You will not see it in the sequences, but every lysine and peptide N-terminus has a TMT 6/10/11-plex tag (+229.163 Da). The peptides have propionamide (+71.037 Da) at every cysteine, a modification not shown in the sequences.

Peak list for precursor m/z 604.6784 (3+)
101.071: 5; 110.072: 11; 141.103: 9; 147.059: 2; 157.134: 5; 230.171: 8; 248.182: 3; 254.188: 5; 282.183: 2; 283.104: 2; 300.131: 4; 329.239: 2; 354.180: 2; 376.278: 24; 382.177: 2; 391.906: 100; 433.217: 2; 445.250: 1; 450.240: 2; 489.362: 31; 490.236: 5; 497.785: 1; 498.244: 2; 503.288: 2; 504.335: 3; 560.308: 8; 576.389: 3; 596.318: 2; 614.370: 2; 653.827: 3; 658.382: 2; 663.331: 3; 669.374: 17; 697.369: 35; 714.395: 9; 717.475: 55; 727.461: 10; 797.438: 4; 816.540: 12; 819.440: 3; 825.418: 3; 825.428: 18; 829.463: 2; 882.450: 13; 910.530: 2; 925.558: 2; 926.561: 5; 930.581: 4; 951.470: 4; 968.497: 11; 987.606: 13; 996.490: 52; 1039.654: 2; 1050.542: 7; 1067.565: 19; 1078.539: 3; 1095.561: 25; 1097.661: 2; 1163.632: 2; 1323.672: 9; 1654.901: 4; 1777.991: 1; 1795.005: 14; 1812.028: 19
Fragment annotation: 376.278 [y1 +K]; 489.362 [y2 +I]; 717.475 [y4 +LD]; 816.540 [y5 +V]; 930.581 [y6 +N]; 987.606 [y7 +G]; 329.239 [b1 +V]; 503.288 [b2 +C]; 560.308 [b3 +G]; 697.369 [b4 +H]; 825.428 [b5 +Q]; 882.450 [b6 +G]; 996.490 [b7 +N]; 1095.561 [b8 +V]; 1323.672 [b10 +LD]; 1097.661 [y8-H2O]; 433.217 [b6-NH3(2+)]; 490.236 [b7-NH3(2+)]; 1078.539 [b8-NH3]; 596.318 [b9-NH3(2+)]; 653.827 [b10-NH3(2+)]; 669.374 [a4]; 797.438 [a5]; 968.497 [a7]; 1067.565 [a8]; 1812.028 [precursor]; 300.131 [int(QGN)]; 101.071 [imm. Q]; 110.072 [imm. H]; 230.171 [tag ion]
Match: VCGHQGNVLDIK (confidence 0.99)
Elemental formula: C73[13C]8H136N20[15N]2O22S; Cleavages seen: 10 of 11; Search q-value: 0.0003; Neutral mass: 1811.013 Da

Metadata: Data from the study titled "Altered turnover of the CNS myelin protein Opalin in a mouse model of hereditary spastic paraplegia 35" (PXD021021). Sample source (organism): Mus musculus. Sample details: material: brain myelin; mixed conditions: wild type and FA2H knockout at 6, 13 and 17 months. The peptides come from proteins digested with trypsin. Spectra were acquired on LTQ Orbitrap Velos. The peak lists were processed by MaxQuant, which moves fragments of known charge to their 1+ m/z.